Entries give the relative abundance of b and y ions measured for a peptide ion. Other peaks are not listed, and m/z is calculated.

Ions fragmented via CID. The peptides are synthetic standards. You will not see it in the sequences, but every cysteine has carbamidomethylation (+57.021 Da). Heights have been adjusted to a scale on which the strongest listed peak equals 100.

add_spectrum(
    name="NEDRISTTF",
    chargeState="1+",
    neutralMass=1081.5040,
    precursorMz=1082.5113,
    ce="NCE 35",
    peak_list={359.120: (1, "b3"), 368.182: (1, "y3"), 455.214: (1, "y4"), 515.221: (11, "b4"), 568.298: (1, "y5"), 628.305: (2, "b5"), 715.337: (3, "b6"), 724.399: (97, "y6"), 816.385: (3, "b7"), 839.426: (100, "y7"), 917.432: (10, "b8"), 968.468: (3, "y8")}
)

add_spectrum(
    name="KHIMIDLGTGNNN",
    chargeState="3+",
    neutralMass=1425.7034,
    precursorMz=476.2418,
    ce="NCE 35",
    peak_list={190.126: (1, "b3^2"), 247.104: (4, "y2"), 266.161: (1, "b2"), 312.189: (6, "b5^2"), 361.147: (9, "y3"), 369.702: (12, "b6^2"), 379.245: (3, "b3"), 418.168: (8, "y4"), 426.244: (26, "b7^2"), 454.755: (11, "b8^2"), 505.279: (31, "b9^2"), 510.286: (3, "b4"), 533.789: (11, "b10^2"), 576.237: (3, "y6"), 590.811: (46, "b11^2"), 623.370: (2, "b5"), 647.832: (100, "b12^2"), 649.812: (5, "y12^2"), 689.321: (3, "y7"), 738.397: (13, "b6"), 804.348: (3, "y8"), 851.481: (1, "b7"), 908.502: (1, "b8"), 917.432: (1, "y9"), 1048.473: (1, "y10")}
)

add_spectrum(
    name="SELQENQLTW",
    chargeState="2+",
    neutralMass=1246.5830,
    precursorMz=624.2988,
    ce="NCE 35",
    peak_list={205.097: (48, "y1"), 217.082: (8, "b2"), 306.145: (41, "y2"), 330.166: (23, "b3"), 419.229: (34, "y3"), 458.225: (29, "b4"), 547.287: (36, "y4"), 587.267: (69, "b5"), 661.330: (68, "y5"), 701.310: (31, "b6"), 790.373: (33, "y6"), 829.369: (28, "b7"), 918.432: (13, "y7"), 942.453: (37, "b8"), 1031.516: (2, "y8"), 1043.500: (100, "b9"), 1160.558: (1, "y9")}
)

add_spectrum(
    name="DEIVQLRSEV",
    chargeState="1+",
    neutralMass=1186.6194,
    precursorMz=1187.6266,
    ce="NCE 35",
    peak_list={334.161: (1, "y3"), 358.161: (1, "b3"), 457.229: (2, "b4"), 490.262: (1, "y4"), 585.288: (1, "b5"), 603.346: (2, "y5"), 698.372: (2, "b6"), 731.405: (2, "y6"), 830.473: (3, "y7"), 854.473: (10, "b7"), 941.505: (3, "b8"), 943.557: (33, "y8"), 1070.548: (35, "b9"), 1072.600: (100, "y9")}
)

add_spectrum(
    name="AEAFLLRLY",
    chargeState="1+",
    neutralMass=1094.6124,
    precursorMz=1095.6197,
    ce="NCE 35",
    peak_list={419.193: (2, "b4"), 451.266: (2, "y3"), 532.277: (5, "b5"), 564.350: (2, "y4"), 645.361: (4, "b6"), 677.434: (2, "y5"), 801.462: (44, "b7"), 824.503: (3, "y6"), 895.540: (100, "y7"), 914.546: (27, "b8"), 1024.583: (1, "y8")}
)

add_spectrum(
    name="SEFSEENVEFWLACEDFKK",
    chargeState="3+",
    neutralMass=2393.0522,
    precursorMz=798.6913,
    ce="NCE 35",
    peak_list={269.155: (1, "y4^2"), 275.208: (1, "y2"), 333.676: (1, "y5^2"), 364.150: (14, "b3"), 413.692: (1, "y6^2"), 422.276: (2, "y3"), 449.210: (3, "y7^2"), 451.182: (5, "b4"), 505.752: (2, "y8^2"), 537.303: (1, "y4"), 580.225: (6, "b5"), 598.792: (1, "y9^2"), 666.346: (1, "y5"), 672.326: (4, "y10^2"), 709.268: (7, "b6"), 736.848: (12, "y11^2"), 823.310: (1, "b7"), 826.376: (1, "y6"), 897.413: (5, "y7"), 907.925: (100, "y14^2"), 922.379: (4, "b8"), 1010.498: (2, "y8"), 1051.422: (3, "b9"), 1124.481: (4, "b18^2"), 1154.017: (1, "y18^2"), 1196.577: (1, "y9"), 1198.490: (2, "b10"), 1343.645: (1, "y10"), 1384.569: (1, "b11"), 1497.653: (1, "b12"), 1568.690: (1, "b13")}
)

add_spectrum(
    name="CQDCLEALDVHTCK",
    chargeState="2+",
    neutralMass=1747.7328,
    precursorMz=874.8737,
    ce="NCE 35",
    peak_list={289.096: (10, "b2"), 307.143: (11, "y2"), 404.123: (24, "b3"), 408.191: (26, "y3"), 472.237: (2, "y8^2"), 545.250: (56, "y4"), 564.154: (12, "b4"), 593.300: (2, "y10^2"), 644.318: (95, "y5"), 671.282: (3, "b11^2"), 673.316: (14, "y11^2"), 677.238: (15, "b5"), 721.806: (3, "b12^2"), 730.829: (13, "y12^2"), 759.345: (100, "y6"), 794.858: (4, "y13^2"), 801.821: (7, "b13^2"), 806.281: (30, "b6"), 872.429: (1, "y7"), 877.318: (1, "b7"), 943.467: (89, "y8"), 990.402: (28, "b8"), 1072.509: (68, "y9"), 1105.429: (38, "b9"), 1185.593: (26, "y10"), 1204.497: (26, "b10"), 1341.556: (24, "b11"), 1345.624: (24, "y11"), 1442.604: (14, "b12"), 1460.651: (28, "y12"), 1602.635: (3, "b13")}
)

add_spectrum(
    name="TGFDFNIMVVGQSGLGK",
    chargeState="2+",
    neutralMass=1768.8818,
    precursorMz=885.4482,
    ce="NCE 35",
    peak_list={306.145: (1, "b3"), 317.218: (5, "y3"), 373.214: (21, "y8^2"), 374.240: (17, "y4"), 421.172: (11, "b4"), 461.272: (16, "y5"), 488.268: (6, "y10^2"), 568.240: (13, "b5"), 589.330: (22, "y6"), 601.832: (8, "y12^2"), 646.352: (100, "y7"), 675.366: (25, "y13^2"), 682.283: (23, "b6"), 732.879: (13, "y14^2"), 745.420: (81, "y8"), 795.367: (47, "b7"), 806.414: (16, "y15^2"), 844.489: (82, "y9"), 926.408: (17, "b8"), 975.529: (86, "y10"), 1025.476: (42, "b9"), 1088.613: (35, "y11"), 1124.544: (64, "b10"), 1181.566: (30, "b11"), 1202.656: (29, "y12"), 1309.625: (19, "b12"), 1349.725: (13, "y13"), 1396.657: (14, "b13"), 1453.678: (15, "b14"), 1464.752: (8, "y14"), 1566.762: (22, "b15"), 1623.784: (13, "b16")}
)

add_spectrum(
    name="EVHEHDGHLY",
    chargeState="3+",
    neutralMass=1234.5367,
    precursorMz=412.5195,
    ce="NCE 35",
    peak_list={182.081: (33, "y1"), 216.616: (1, "y3^2"), 229.118: (1, "b2"), 245.126: (1, "y4^2"), 248.114: (1, "b4^2"), 295.165: (24, "y2"), 302.640: (1, "y5^2"), 316.643: (3, "b5^2"), 371.169: (2, "y6^2"), 374.156: (1, "b6^2"), 402.667: (1, "b7^2"), 432.224: (1, "y3"), 435.691: (18, "y7^2"), 471.197: (7, "b8^2"), 489.246: (5, "y4"), 495.220: (1, "b4"), 527.739: (100, "b9^2"), 553.754: (1, "y9^2"), 604.273: (11, "y5"), 632.279: (1, "b5"), 741.331: (1, "y6"), 747.306: (1, "b6"), 804.327: (1, "b7"), 870.374: (1, "y7"), 941.386: (1, "b8")}
)

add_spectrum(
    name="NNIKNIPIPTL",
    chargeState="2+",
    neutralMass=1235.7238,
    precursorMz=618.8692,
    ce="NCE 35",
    peak_list={229.093: (2, "b2"), 233.150: (3, "y2"), 330.202: (57, "y3"), 342.177: (4, "b3"), 349.203: (1, "b6^2"), 397.730: (1, "b7^2"), 443.286: (1, "y4"), 448.284: (1, "y8^2"), 454.272: (1, "b8^2"), 470.272: (1, "b4"), 502.798: (3, "b9^2"), 504.826: (1, "y9^2"), 540.339: (19, "y5"), 553.322: (9, "b10^2"), 561.848: (1, "y10^2"), 584.315: (1, "b5"), 653.423: (1, "y6"), 697.399: (21, "b6"), 767.466: (1, "y7"), 794.452: (1, "b7"), 895.561: (8, "y8"), 907.536: (100, "b8"), 1004.589: (1, "b9"), 1008.645: (3, "y9"), 1105.636: (1, "b10"), 1122.688: (1, "y10")}
)

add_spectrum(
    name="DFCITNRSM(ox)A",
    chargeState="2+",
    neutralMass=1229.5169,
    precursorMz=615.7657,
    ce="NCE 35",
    peak_list={237.090: (9, "y2"), 263.103: (6, "b2"), 324.122: (15, "y3"), 348.161: (1, "y6^2"), 404.703: (1, "y7^2"), 423.133: (44, "b3"), 454.208: (4, "b7^2"), 480.223: (16, "y4"), 484.718: (68, "y8^2"), 497.724: (15, "b8^2"), 536.217: (23, "b4"), 558.252: (10, "y9^2"), 571.242: (100, "b9^2"), 594.266: (36, "y5"), 637.265: (12, "b5"), 695.314: (97, "y6"), 751.308: (3, "b6"), 808.398: (42, "y7"), 907.409: (35, "b7"), 968.429: (16, "y8"), 994.441: (29, "b8"), 1141.476: (1, "b9")}
)

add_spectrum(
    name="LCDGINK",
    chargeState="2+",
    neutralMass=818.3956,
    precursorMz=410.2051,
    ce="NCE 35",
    peak_list={147.113: (2, "y1"), 216.134: (1, "y4^2"), 261.156: (6, "y2"), 273.648: (1, "y5^2"), 274.122: (32, "b2"), 353.663: (8, "y6^2"), 374.240: (1, "y3"), 389.149: (7, "b3"), 431.261: (13, "y4"), 446.170: (2, "b4"), 546.288: (100, "y5"), 559.254: (4, "b5"), 673.297: (3, "b6"), 706.319: (35, "y6")}
)